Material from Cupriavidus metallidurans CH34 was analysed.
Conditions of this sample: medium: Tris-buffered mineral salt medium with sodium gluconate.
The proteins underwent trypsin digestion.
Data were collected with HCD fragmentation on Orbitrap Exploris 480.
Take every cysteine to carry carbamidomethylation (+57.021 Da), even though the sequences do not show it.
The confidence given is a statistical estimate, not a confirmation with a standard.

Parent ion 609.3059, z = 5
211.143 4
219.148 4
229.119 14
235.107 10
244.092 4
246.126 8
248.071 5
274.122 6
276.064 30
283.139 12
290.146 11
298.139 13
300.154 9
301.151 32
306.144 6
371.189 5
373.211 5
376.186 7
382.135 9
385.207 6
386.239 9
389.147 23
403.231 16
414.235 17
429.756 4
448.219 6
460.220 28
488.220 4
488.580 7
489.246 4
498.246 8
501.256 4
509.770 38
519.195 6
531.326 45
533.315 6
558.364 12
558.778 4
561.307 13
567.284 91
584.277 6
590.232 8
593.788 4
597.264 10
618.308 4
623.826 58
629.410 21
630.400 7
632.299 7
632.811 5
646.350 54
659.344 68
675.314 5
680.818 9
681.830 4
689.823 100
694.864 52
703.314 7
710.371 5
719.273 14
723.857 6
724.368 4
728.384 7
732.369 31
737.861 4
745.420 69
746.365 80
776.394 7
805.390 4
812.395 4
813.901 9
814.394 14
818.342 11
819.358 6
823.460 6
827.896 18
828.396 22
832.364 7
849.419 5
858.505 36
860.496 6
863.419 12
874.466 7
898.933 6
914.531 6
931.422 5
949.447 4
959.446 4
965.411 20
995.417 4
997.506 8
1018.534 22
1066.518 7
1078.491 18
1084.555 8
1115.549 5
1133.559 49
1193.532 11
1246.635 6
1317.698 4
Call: GKDIFVEAHHEDLYAAIDCLVDKLDR, 0.99
Modifications: only the fixed ones
Error: +0.5 ppm
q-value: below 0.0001
Fragment annotation: 229.119: int(DI), 235.107: int(YA), 246.126: int(CL-CO), 248.071: int(DC-CO), 274.122: int(CL), 276.064: int(DC), 283.139: b3-H2O, 290.146: y2, 300.154: int(VEA), 301.151: b3, 306.144: int(YAA), 371.189: int(AAID), 373.211: y6++, 376.186: int(DIF), 382.135: int(HED), 386.239: a4, 389.147: int(IDC), 403.231: y3, 414.235: b4, 429.756: y7++, 460.220: b12+++, 488.220: int(DCLV), 501.256: y8-NH3++, 509.770: y8++, 519.195: int(HHED), 531.326: y4, 558.778: b10-H2O++, 561.307: b5, 567.284: y9++, 623.826: y10++, 646.350: y5, 659.344: y11++, 680.818: b12-H2O++, 689.823: b12++, 694.864: y12++, 745.420: y6, 746.365: b13++, 776.394: y13++, 827.896: b14++, 828.396: b14++ isotope, 858.505: y7, 863.419: b15++, 898.933: b16++, 997.506: b9, 1018.534: y8, 1115.549: y9-H2O, 1133.559: y9, 1246.635: y10
Probably co-isolated: EEIKEVLAGDIAAAVGLK, charge 3, m/z 609.35; its peaks: 558.364: y6, 728.384: b6, 914.531: y10, 1084.555: b10